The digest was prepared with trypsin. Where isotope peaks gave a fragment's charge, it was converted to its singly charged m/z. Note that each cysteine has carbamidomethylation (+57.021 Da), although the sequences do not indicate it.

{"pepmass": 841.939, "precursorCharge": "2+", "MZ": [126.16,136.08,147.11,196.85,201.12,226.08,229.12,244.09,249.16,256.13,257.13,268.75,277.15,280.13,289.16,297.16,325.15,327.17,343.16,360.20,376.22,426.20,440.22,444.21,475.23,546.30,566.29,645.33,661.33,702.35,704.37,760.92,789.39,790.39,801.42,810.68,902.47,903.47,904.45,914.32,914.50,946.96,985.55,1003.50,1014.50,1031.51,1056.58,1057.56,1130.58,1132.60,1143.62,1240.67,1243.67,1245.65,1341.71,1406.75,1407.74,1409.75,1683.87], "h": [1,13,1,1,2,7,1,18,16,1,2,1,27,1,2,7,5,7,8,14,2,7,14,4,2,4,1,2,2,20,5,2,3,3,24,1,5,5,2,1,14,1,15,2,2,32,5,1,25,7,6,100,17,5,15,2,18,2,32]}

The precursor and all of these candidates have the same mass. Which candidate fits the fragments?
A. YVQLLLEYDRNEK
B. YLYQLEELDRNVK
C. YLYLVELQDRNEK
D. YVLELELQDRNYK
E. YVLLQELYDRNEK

Candidate C, YLYLVELQDRNEK.

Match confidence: 99%
Peak identities:
1031.51 y8
277.15 b2
1130.58 y9
1407.74 b11
1243.67 y10
249.16 a2
440.22 b3
136.08 immonium Y
903.47 y7 isotope
902.47 y7
704.37 b11^2+
546.30 y4
790.39 y6 isotope
789.39 y6
1014.50 y8-NH3
376.22 internal-YLV
1406.75 y11
661.33 y5
147.11 y1